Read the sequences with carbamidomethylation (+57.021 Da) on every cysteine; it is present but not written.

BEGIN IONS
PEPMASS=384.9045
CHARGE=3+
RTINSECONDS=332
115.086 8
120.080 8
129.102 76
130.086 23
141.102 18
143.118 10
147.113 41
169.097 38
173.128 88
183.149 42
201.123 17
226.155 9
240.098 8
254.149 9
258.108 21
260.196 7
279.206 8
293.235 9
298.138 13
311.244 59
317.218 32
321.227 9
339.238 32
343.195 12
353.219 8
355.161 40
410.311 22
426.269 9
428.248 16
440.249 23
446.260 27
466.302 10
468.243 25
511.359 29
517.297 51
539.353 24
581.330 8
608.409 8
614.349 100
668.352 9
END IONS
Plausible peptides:
1) TVKPIPAEGIK (99%)
PTMs: none; Elemental formula: C53H93N13O15; Monoisotopic mass: 1151.6914 Da; Mass error: +0.2 ppm; Share of listed intensity explained: 74%; Cleavages seen: 8 of 10; Order taken from the database: T1-V2, K3-P4
Interpreted peaks:
y1	147.113
y2	260.196
y3	317.218
y4	446.260
y5	517.297
y6	614.349
b2	201.123
b4	426.269
b5	539.353
y1-H2O	129.102
y1-NH3	130.086
y4-H2O	428.248
a2	173.128
a5	511.359
internal-PA-CO	141.102
internal-PA	169.097
internal-KP	226.155
internal-AEG-H2O	240.098
internal-AEG	258.108
internal-PAE	298.138
internal-KPI	339.238
internal-PAEG	355.161
internal-PAEGI	468.243

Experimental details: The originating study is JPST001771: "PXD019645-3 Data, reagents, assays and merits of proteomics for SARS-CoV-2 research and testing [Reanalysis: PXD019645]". Experimental condition: material: cells. Peptides were generated by digestion with trypsin. MS used: Orbitrap Fusion Lumos.